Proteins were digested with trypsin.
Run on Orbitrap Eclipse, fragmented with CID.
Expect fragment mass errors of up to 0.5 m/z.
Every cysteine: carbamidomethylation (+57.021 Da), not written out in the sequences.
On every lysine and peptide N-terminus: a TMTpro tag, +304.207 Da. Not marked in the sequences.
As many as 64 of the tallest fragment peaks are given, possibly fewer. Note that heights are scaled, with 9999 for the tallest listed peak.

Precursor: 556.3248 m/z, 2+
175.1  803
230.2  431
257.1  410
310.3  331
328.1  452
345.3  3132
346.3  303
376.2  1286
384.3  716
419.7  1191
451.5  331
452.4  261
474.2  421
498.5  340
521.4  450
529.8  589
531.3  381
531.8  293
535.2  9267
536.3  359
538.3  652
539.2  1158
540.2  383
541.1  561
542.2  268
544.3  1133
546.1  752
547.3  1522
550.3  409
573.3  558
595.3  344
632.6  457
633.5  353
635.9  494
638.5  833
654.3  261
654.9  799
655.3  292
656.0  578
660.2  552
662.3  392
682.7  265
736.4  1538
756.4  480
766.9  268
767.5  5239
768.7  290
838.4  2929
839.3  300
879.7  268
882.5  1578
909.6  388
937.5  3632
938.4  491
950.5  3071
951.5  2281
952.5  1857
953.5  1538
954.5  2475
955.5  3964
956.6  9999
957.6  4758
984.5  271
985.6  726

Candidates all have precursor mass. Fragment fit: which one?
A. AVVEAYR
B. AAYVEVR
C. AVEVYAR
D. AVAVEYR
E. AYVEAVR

E, AYVEAVR. Matches among the b and y ions: 5 for A, 5 for B, 4 for C, 5 for D and 11 for E.

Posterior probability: 0.99
Interpreted peaks:
* 767.5 = b4
* 937.5 = b6
* 345.3 = y3
* 838.4 = b5
* 736.4 = y6
* 547.3 = precursor-H2O++
* 376.2 = b1
* 539.2 = b2
* 638.5 = b3
* 175.1 = y1
* 573.3 = y5
* 938.4 = b6 iso1
* 328.1 = y3-NH3
* 521.4 = b2-H2O
* 474.2 = y4
* 257.1 = y2-NH3
* 540.2 = b2 iso1
* 839.3 = b5 iso1
* 768.7 = b4 iso1